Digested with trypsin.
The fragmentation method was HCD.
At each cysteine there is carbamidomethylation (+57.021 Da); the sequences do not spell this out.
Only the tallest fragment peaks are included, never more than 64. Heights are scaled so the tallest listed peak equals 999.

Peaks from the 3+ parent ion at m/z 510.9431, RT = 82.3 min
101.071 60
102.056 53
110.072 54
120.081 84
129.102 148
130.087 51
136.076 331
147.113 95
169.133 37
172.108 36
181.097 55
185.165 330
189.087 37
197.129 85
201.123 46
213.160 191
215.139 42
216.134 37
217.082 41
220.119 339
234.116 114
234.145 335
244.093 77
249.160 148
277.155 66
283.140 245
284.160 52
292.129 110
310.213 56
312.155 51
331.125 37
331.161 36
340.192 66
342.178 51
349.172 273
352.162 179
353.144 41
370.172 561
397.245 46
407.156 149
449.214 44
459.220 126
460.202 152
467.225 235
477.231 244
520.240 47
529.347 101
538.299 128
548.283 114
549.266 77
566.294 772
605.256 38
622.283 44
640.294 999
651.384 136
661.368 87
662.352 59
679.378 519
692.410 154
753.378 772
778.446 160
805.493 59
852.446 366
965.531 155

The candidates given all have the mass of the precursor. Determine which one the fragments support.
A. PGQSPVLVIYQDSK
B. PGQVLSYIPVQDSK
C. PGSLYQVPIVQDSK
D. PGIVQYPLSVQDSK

A, which is PGQSPVLVIYQDSK. The b and y ion matches total 14 for A, 5 for B, 4 for C and 4 for D.

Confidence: near certain
Ion assignments:
m/z 101.071: immonium Q
m/z 129.102: y1-H2O
m/z 130.087: y1-NH3
m/z 136.076: immonium Y
m/z 147.113: y1
m/z 169.133: internal PV-CO
m/z 185.165: internal VL-CO
m/z 197.129: internal PV
m/z 213.160: internal VL
m/z 216.134: y2-H2O
m/z 234.145: y2
m/z 244.093: internal QD
m/z 249.160: internal IY-CO
m/z 277.155: internal IY
m/z 283.140: b3
m/z 284.160: internal SPV
m/z 292.129: internal YQ
m/z 310.213: internal PVL
m/z 331.125: internal QDS
m/z 331.161: y3-H2O
m/z 342.178: a4
m/z 349.172: y3
m/z 352.162: b4-H2O
m/z 353.144: b4-NH3
m/z 370.172: b4
m/z 397.245: internal SPVL
m/z 407.156: internal YQD
m/z 449.214: b5-H2O
m/z 459.220: y4-H2O
m/z 460.202: y4-NH3
m/z 467.225: b5
m/z 477.231: y4
m/z 520.240: internal IYQD
m/z 538.299: a6
m/z 548.283: b6-H2O
m/z 549.266: b6-NH3
m/z 566.294: b6
m/z 622.283: y5-H2O
m/z 640.294: y5
m/z 651.384: a7
m/z 661.368: b7-H2O
m/z 662.352: b7-NH3
m/z 679.378: b7
m/z 753.378: y6
m/z 778.446: b8
m/z 852.446: y7
m/z 965.531: y8